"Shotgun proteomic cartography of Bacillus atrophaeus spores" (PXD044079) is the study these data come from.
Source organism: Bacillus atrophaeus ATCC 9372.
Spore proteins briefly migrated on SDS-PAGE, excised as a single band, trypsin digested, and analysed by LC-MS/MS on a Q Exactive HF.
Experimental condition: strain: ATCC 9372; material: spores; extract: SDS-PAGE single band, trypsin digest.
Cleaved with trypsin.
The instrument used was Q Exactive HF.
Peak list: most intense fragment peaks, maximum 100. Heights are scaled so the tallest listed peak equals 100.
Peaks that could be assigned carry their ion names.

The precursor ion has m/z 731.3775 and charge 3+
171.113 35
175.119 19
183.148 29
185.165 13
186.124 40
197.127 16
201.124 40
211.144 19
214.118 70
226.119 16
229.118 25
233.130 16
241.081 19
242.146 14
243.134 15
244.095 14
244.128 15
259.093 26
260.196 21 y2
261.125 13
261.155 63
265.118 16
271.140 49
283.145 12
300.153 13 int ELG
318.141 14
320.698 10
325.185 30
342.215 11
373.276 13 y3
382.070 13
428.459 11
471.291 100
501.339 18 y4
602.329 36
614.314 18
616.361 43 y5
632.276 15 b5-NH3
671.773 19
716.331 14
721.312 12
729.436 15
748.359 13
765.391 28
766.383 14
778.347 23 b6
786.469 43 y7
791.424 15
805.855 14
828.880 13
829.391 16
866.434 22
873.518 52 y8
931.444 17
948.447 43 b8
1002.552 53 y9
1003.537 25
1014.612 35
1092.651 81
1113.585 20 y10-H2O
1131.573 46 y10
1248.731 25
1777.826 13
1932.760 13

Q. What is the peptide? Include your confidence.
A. QMFLEELGIEESGLDQLIK
Reliability: very high, 99%